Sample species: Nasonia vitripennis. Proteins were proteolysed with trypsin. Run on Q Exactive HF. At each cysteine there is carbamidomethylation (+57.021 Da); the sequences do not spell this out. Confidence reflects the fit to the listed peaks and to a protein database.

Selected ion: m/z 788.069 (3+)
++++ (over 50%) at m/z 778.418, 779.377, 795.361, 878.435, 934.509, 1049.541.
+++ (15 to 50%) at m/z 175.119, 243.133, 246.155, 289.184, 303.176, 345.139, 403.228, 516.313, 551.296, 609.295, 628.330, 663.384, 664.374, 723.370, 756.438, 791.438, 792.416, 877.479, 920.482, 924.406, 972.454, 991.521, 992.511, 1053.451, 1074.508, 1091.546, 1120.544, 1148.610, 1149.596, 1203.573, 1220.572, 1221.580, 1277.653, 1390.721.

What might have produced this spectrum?
1. AASDIEEQKIEVDGVNINYVR: confident, 99%

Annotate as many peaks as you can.
175.119 y1+, 345.139 b4+, 551.296 y4+, 664.374 y5+, 778.418 y6+, 877.479 y7+, 934.509 y8+, 972.454 b9+, 1049.541 y9+, 1148.610 y10+, 1277.653 y11+, 1390.721 y12+

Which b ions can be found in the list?
b4 and b9.

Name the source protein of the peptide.
AB hydrolase-1 domain-containing protein (100119762, A0A7M7HCX3), residues 35 to 55.

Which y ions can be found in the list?
y1, y4, y5, y6, y7, y8, y9, y10, y11 and y12.

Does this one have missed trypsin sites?
1 (after K9).